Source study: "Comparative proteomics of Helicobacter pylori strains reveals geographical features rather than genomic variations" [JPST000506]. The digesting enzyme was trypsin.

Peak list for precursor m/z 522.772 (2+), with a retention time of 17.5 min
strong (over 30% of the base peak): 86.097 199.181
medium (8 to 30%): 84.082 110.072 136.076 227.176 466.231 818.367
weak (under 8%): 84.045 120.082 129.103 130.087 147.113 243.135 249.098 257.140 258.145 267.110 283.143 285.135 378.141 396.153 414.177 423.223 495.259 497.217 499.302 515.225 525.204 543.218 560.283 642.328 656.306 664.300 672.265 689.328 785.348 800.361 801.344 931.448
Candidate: ILEEHFEK
Match confidence: 0.99
Modifications: none; Theoretical neutral mass: 1043.5288 Da; Cleavages seen: 6 of 7; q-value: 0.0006; Observed mass: 1043.529 Da; Order not fixed by the main ion series: F6-E7
Annotated peaks:
- 86.097: imm L/I
- 199.181: a2
- 110.072: imm H
- 818.367: y6
- 227.176: b2
- 466.231: y7^2
- 84.082: imm K-17
- 147.113: y1
- 423.223: y3
- 129.103: y1-18
- 560.283: y4
- 396.153: EEH internal
- 689.328: y5
- 130.087: y1-17
- 543.218: EEHF internal
- 120.082: imm F
- 931.448: y7
- 414.177: EHF internal
- 378.141: EEH-18 internal
- 258.145: y2-18
- 267.110: EH internal
- 285.135: HF internal
- 800.361: y6-18
- 249.098: EH-18 internal
- 243.135: LE internal
- 84.045: imm E-18
- 801.344: y6-17
- 257.140: HF-28 internal